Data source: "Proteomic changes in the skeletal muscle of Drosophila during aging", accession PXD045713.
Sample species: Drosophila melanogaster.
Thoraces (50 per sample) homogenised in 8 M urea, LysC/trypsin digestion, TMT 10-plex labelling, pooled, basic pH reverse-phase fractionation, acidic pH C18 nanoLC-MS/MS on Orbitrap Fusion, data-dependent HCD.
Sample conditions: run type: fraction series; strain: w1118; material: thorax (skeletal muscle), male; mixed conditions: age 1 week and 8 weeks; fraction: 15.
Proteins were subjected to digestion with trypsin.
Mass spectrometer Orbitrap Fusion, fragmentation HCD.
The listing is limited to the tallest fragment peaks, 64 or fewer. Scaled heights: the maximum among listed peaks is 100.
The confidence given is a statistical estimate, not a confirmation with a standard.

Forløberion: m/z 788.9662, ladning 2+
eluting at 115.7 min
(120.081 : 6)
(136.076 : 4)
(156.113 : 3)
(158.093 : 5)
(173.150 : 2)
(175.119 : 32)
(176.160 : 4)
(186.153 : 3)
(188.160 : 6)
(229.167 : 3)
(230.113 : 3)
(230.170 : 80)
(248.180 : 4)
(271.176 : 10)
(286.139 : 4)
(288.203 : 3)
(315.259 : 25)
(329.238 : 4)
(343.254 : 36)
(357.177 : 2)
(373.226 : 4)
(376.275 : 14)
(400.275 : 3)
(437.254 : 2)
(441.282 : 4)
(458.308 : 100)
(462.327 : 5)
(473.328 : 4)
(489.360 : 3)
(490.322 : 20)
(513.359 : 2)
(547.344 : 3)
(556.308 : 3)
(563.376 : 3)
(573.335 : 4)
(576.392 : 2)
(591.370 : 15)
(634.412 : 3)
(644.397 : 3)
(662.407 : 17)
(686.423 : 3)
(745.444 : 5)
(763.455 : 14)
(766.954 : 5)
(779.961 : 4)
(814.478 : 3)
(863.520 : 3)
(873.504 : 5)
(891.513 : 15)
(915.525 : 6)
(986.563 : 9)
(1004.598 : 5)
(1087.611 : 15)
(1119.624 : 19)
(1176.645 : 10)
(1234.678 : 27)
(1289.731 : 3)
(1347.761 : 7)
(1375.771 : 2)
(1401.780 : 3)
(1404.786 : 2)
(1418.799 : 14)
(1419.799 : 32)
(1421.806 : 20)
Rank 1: [TMT6plex]-LFTATQLDGLLR
ID confidence: very high
Also possible: nothing close
Molecular formula: C69[13C]4H122N17[15N]O20
Protein's organism: Drosophila melanogaster
Neutral mass: 1575.918 Da
Peaks accounted for: 175.119 y1 | 288.203 y2 | 458.308 y4 | 573.335 y5 | 686.423 y6 | 814.478 y7 | 915.525 y8 | 986.563 y9 | 1087.611 y10 | 1234.678 y11 | 343.254 b1 | 490.322 b2 | 591.370 b3 | 662.407 b4 | 763.455 b5 | 891.513 b6 | 1004.598 b7 | 1119.624 b8 | 1176.645 b9 | 1289.731 b10 | 158.093 y1-NH3 | 271.176 y2-NH3 | 441.282 y4-NH3 | 556.308 y5-NH3 | 644.397 b4-H2O | 745.444 b5-H2O | 873.504 b6-H2O | 315.259 a1 | 462.327 a2 | 563.376 a3 | 634.412 a4 | 863.520 a6 | 779.961 prec-H2O 2+ | 230.113 int(TQ) | 286.139 int(LDG) | 357.177 int(QLD) | 120.081 imm(F) | 230.170 tag ion